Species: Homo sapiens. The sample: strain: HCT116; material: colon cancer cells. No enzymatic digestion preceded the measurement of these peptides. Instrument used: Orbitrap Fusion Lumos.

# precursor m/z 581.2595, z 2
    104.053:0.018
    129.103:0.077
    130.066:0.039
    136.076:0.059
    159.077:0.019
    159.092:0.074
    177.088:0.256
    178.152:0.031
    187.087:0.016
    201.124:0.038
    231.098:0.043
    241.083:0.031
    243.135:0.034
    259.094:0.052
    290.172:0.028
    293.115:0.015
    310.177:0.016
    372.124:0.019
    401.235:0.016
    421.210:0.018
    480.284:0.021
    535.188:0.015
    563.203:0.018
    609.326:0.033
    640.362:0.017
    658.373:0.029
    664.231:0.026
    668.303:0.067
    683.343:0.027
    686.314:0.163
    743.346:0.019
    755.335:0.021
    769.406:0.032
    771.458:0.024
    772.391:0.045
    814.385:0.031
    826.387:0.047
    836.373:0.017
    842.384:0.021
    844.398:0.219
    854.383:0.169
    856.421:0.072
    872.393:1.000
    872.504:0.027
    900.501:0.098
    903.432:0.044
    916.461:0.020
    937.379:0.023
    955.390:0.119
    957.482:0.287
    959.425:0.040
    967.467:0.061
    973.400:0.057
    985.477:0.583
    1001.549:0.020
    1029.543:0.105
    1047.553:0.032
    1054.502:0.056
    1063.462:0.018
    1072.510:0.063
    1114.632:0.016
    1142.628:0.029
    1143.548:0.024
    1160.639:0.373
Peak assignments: 955.390 is b7-18, 136.076 is imm Y, 973.400 is b7, 259.094 is b2, 772.391 is y6, 903.432 is y7, 231.098 is a2, 609.326 is y5, 241.083 is b2-18, 664.231 is b5-18, 480.284 is y4, 372.124 is b3-18, 104.053 is imm M, 535.188 is b4-18
Best hit: EEMYEKYVA (0.90)
Modifications: none
Elemental formula: C52H76N10O18S
Calculated monoisotopic mass: 1160.5060 Da
Matched intensity: 11%
Cleavages seen: 5 of 8
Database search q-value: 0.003
Source protein: Progesterone-induced-blocking factor 1 (PIBF1, Q8WXW3)
Location: 356-364
Organism: Homo sapiens
Neutral mass: 1160.504 Da
Order not shown by the fragments: K6-Y7, V8-A9